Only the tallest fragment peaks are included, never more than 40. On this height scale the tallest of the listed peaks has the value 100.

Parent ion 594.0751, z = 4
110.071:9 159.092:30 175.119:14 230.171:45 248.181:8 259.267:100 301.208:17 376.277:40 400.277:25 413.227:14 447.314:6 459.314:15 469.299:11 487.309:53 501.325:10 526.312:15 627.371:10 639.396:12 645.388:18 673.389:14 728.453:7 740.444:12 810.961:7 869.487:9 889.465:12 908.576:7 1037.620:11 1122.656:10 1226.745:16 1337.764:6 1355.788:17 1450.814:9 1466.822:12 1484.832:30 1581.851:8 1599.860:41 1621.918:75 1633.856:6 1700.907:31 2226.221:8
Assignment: (+229.16)-AVSWTDEEK(+229.16)ETLLHTR (prob. 0.99)
Modified residues: a TMT 6/10/11-plex tag on the N-terminus and a TMT 6/10/11-plex tag on K9
Molecular formula: C99[13C]8H171N25[15N]2O33
Error: -1.2 ppm
Share of listed intensity explained: 59%
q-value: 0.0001
Interpreted peaks:
Imm-H 110.071
Imm-W 159.092
y1+ 175.119
tag ion 230.171
b1+ 301.208
b2+ 400.277
y3+ 413.227
a3+ 459.314
b3-H2O+ 469.299
b3+ 487.309
y4+ 526.312
y5+ 639.396
b4+ 673.389
y6+ 740.444
y7+ 869.487
b6+ 889.465
y8+ 1226.745
y9+ 1355.788
y10-H2O+ 1466.822
y10+ 1484.832
y11-H2O+ 1581.851
y11+ 1599.860
b10+ 1633.856
y12+ 1700.907

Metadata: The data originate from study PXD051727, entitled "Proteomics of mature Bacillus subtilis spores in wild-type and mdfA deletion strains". Species: Bacillus subtilis PY79. Experimental condition: strain: PY79; material: mature spores; extract: high pH reversed-phase peptide fraction; fraction: 4. Cleaved with trypsin. MS used: Orbitrap Fusion.